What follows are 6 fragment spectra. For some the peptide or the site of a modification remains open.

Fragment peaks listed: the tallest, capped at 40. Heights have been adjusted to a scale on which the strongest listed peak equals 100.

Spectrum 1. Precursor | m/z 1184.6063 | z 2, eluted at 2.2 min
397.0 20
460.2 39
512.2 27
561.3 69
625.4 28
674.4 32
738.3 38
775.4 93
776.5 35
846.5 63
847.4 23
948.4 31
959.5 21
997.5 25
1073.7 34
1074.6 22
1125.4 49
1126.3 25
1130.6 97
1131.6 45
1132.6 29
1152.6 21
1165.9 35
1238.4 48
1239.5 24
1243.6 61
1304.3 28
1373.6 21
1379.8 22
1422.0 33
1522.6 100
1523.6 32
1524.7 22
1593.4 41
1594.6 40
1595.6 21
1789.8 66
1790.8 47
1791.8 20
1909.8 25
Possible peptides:
  AN[-17.0265]EVDLLEEELGNLATLTDVVK	65%
  none of these	35%
Fragment ions:
397.0 20 b4+
460.2 39 y4+
512.2 27 b5+
561.3 69 y5+
625.4 28 b6+
674.4 32 y6+
738.3 38 b7+
775.4 93 y7+
776.5 35 y7+ 13C
846.5 63 y8+
847.4 23 y8+ 13C
948.4 31 ?
959.5 21 y9+
997.5 25 ?
1073.7 34 y10+
1074.6 22 y10+ 13C
1125.4 49 b10+
1126.3 25 b10+ 13C
1130.6 97 y11+
1131.6 45 y11+ 13C
1132.6 29 ?
1152.6 21 ?
1165.9 35 ?
1238.4 48 ?
1239.5 24 ?
1243.6 61 y12+
1304.3 28 ?
1373.6 21 ?
1379.8 22 ?
1422.0 33 ?
1522.6 100 b14+
1523.6 32 b14+ 13C
1524.7 22 ?
1593.4 41 ?
1594.6 40 ?
1595.6 21 ?
1789.8 66 b17-H2O+
1790.8 47 b17-H2O+ 13C
1791.8 20 ?
1909.8 25 ?

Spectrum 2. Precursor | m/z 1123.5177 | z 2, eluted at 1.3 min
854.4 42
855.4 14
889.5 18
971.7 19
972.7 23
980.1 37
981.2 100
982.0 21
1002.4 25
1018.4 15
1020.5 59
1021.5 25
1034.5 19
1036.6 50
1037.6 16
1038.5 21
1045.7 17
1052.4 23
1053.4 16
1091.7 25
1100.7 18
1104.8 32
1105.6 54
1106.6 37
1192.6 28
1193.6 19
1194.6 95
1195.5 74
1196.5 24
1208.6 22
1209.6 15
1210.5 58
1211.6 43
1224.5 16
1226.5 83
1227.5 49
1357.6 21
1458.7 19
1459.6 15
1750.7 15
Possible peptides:
  GVEPIYETMPGW[+31.9898]SESTFGVK	35%
  none of these	65%
Fragment ions:
854.4 42 y8+
855.4 14 y8+ 13C
889.5 18 b8+
971.7 19 ?
972.7 23 ?
980.1 37 ?
981.2 100 y17++
982.0 21 ?
1002.4 25 b9-H2O+
1018.4 15 ?
1020.5 59 b9+
1021.5 25 b9+ 13C
1034.5 19 ?
1036.6 50 ?
1037.6 16 ?
1038.5 21 ?
1045.7 17 y18++
1052.4 23 ?
1053.4 16 ?
1091.7 25 ?
1100.7 18 ?
1104.8 32 ?
1105.6 54 ?
1106.6 37 ?
1192.6 28 ?
1193.6 19 ?
1194.6 95 ?
1195.5 74 ?
1196.5 24 ?
1208.6 22 y11-H2O+
1209.6 15 y11-H2O+ 13C
1210.5 58 ?
1211.6 43 ?
1224.5 16 ?
1226.5 83 y11+
1227.5 49 y11+ 13C
1357.6 21 y12+
1458.7 19 y13+
1459.6 15 y13+ 13C
1750.7 15 y15+

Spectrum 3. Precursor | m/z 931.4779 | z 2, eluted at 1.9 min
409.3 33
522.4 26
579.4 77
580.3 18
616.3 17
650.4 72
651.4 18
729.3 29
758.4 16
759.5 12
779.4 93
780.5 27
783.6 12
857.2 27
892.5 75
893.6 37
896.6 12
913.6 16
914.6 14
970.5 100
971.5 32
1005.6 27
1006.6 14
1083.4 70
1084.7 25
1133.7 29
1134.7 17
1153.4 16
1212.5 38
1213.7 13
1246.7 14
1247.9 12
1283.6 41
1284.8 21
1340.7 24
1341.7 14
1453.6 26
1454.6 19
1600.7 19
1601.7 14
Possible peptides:
  [+42.0106]-DLSEELQILEAGLFSR	90%
Modified residues: acetylation on the N-terminus; Backbone bonds with an ion: 10 of 15; Order taken from the database: D1-E5, S15-R16
Fragment ions:
409.3 33 y3+
522.4 26 y4+
579.4 77 y5+
580.3 18 y5+ 13C
616.3 17 b5+
650.4 72 y6+
651.4 18 y6+ 13C
729.3 29 b6+
758.4 16 ?
759.5 12 ?
779.4 93 y7+
780.5 27 y7+ 13C
783.6 12 ?
857.2 27 ?
892.5 75 y8+
893.6 37 y8+ 13C
896.6 12 ?
913.6 16 ?
914.6 14 ?
970.5 100 b8+
971.5 32 b8+ 13C
1005.6 27 y9+
1006.6 14 y9+ 13C
1083.4 70 ?
1084.7 25 ?
1133.7 29 y10+
1134.7 17 y10+ 13C
1153.4 16 ?
1212.5 38 b10+
1213.7 13 b10+ 13C
1246.7 14 y11+
1247.9 12 y11+ 13C
1283.6 41 b11+
1284.8 21 b11+ 13C
1340.7 24 b12+
1341.7 14 b12+ 13C
1453.6 26 ?
1454.6 19 ?
1600.7 19 b14+
1601.7 14 b14+ 13C

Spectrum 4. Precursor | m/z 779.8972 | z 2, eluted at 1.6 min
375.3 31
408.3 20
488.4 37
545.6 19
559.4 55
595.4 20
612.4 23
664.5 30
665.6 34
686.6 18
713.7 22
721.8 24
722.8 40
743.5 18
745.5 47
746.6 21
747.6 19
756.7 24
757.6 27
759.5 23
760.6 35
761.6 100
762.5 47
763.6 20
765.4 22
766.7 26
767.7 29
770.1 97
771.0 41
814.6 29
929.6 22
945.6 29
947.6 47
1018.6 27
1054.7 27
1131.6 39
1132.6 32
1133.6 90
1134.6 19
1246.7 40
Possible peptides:
  NPTIDAW[+15.9949]WALLSR	55%
  NPTIDAWW[+15.9949]ALLSR	10%
  NPTLDAW[+15.9949]WALLSR	5%
  none of these	30%
Fragment ions, taking the likeliest candidate:
375.3 31 y3+
408.3 20 b4-H2O+
488.4 37 y4+
545.6 19 ?
559.4 55 y5+
595.4 20 b6-NH3+
612.4 23 b6+
664.5 30 ?
665.6 34 ?
686.6 18 ?
713.7 22 ?
721.8 24 ?
722.8 40 y12++
743.5 18 ?
745.5 47 y6+
746.6 21 y6+ 13C
747.6 19 ?
756.7 24 ?
757.6 27 ?
759.5 23 ?
760.6 35 ?
761.6 100 ?
762.5 47 ?
763.6 20 ?
765.4 22 ?
766.7 26 ?
767.7 29 ?
770.1 97 ?
771.0 41 ?
814.6 29 ?
929.6 22 y7-H2O+
945.6 29 ?
947.6 47 y7+
1018.6 27 y8+
1054.7 27 ?
1131.6 39 ?
1132.6 32 ?
1133.6 90 y9+
1134.6 19 y9+ 13C
1246.7 40 y10+

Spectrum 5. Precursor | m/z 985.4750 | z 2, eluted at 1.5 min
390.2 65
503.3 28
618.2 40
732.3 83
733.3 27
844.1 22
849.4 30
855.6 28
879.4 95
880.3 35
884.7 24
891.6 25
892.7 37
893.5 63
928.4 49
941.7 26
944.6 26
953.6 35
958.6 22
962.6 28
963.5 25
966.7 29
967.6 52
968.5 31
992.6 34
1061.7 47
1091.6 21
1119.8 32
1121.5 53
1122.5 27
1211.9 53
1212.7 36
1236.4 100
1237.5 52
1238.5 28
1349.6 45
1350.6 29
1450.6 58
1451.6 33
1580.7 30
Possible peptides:
  LAVGYTLDELM[+31.9898]NDITGGR	40%
  none of these	60%
Fragment ions:
390.2 65 y4+
503.3 28 y5+
618.2 40 y6+
732.3 83 y7+
733.3 27 y7+ 13C
844.1 22 y15++
849.4 30 ?
855.6 28 ?
879.4 95 ?
880.3 35 ?
884.7 24 ?
891.6 25 ?
892.7 37 ?
893.5 63 y16++
928.4 49 ?
941.7 26 ?
944.6 26 b9-H2O+
953.6 35 ?
958.6 22 ?
962.6 28 b9+
963.5 25 ?
966.7 29 ?
967.6 52 ?
968.5 31 ?
992.6 34 ?
1061.7 47 ?
1091.6 21 ?
1119.8 32 ?
1121.5 53 ?
1122.5 27 ?
1211.9 53 ?
1212.7 36 ?
1236.4 100 ?
1237.5 52 ?
1238.5 28 ?
1349.6 45 ?
1350.6 29 ?
1450.6 58 ?
1451.6 33 ?
1580.7 30 b14+

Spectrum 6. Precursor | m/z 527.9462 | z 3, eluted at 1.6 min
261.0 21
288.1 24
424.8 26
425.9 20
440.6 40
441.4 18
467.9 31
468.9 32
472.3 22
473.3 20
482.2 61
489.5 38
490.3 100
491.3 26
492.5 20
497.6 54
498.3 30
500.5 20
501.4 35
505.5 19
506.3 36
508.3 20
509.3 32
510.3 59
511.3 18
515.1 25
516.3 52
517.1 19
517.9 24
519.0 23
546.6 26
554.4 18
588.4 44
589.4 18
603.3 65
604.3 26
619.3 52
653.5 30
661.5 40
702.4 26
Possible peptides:
  FITIINNM[+31.9898]LSDIR	85%
  none of these	15%
Modified residues: dioxidation on M8; Backbone bonds with an ion: 6 of 12; Order taken from the database: F1-I2, T3-I4, N7-M8, L9-D11, I12-R13
Fragment ions:
261.0 21 ?
288.1 24 y2+
424.8 26 ?
425.9 20 ?
440.6 40 y7++
441.4 18 ?
467.9 31 ?
468.9 32 ?
472.3 22 ?
473.3 20 ?
482.2 61 ?
489.5 38 ?
490.3 100 y4+ or b8++
491.3 26 ?
492.5 20 ?
497.6 54 y8++
498.3 30 ?
500.5 20 ?
501.4 35 ?
505.5 19 ?
506.3 36 ?
508.3 20 ?
509.3 32 ?
510.3 59 ?
511.3 18 ?
515.1 25 ?
516.3 52 ?
517.1 19 ?
517.9 24 ?
519.0 23 ?
546.6 26 ?
554.4 18 y9++
588.4 44 b5+
589.4 18 b5+ 13C
603.3 65 y5+
604.3 26 y5+ 13C
619.3 52 ?
653.5 30 ?
661.5 40 y11++
702.4 26 b6+

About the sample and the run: The study profiles the proteome of Salmonella enterica serovar Typhimurium cells infected with the giant phage SPN3US. It compares them with an uninfected culture at 20 minutes post infection. Each sample's gel lane was cut into six slices that were analysed separately. Cells pelleted and boiled in SDS buffer; SDS-PAGE with six gel slices per lane; TCEP reduction, iodoacetamide alkylation, trypsin digestion; label-free HPLC-ESI-MS/MS on an LTQ Orbitrap Velos Pro. Protease for the digest: trypsin. MS instrument: LTQ Orbitrap Velos. Fragments were measured at unit resolution, so match them within 0.5 m/z.